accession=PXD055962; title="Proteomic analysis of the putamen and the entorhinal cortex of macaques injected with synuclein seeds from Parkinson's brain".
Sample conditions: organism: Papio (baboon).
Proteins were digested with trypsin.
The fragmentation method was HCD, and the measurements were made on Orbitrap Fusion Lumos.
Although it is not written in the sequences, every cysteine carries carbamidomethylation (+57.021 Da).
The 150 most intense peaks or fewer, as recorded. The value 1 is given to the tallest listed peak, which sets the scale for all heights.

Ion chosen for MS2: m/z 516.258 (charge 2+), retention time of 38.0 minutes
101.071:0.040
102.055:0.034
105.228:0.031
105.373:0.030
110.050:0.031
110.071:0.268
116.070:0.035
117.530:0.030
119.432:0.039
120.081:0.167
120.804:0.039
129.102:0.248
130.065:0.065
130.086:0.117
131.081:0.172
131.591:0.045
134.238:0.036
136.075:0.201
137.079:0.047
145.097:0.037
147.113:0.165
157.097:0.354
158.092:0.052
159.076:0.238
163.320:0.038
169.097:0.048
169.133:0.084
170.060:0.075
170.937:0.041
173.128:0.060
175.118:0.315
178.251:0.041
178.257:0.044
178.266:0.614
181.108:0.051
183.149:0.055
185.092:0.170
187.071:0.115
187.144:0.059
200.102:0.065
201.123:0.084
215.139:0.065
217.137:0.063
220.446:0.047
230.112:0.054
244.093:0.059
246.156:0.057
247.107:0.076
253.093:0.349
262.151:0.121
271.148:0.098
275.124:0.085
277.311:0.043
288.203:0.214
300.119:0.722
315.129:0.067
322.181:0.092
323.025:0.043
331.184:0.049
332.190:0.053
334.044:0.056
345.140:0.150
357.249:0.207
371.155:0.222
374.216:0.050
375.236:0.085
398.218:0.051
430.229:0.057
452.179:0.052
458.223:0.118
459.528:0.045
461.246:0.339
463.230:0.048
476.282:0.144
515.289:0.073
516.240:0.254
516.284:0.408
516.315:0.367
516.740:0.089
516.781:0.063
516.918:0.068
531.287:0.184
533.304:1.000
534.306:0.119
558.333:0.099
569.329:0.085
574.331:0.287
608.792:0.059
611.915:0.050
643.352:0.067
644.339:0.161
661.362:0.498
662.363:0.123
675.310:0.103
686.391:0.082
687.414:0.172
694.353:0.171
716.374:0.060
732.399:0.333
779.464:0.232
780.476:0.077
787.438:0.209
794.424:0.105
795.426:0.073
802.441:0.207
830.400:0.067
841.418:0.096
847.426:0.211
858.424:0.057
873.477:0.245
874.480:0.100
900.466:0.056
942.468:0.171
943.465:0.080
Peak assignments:
- 101.07: imm(Q)
- 157.10: a2
- 158.09: y1-NH3
- 175.12: y1
- 185.09: b2
- 262.15: y2
- 300.12: b3
- 315.13: internal DAQ
- 322.18: y6-H2O^2+
- 331.18: y6^2+
- 371.16: b4
- 375.24: y3
- 476.28: y4
- 533.30: y5
- 534.31: y5 isotope
- 643.35: y6-H2O
- 644.34: y6-NH3
- 661.36: y6
- 662.36: y6 isotope
- 732.40: y7
- 830.40: y8-NH3
- 847.43: y8
Likeliest peptide: [Formyl]-GVDAQGTLSR - 0.85
Molecular formula: C41H70N14O17
Monoisotopic mass: 1030.5043 Da
Protein: Myelin basic protein (MBP, A0A8I5NVH2)
Neutral mass: 1030.501 Da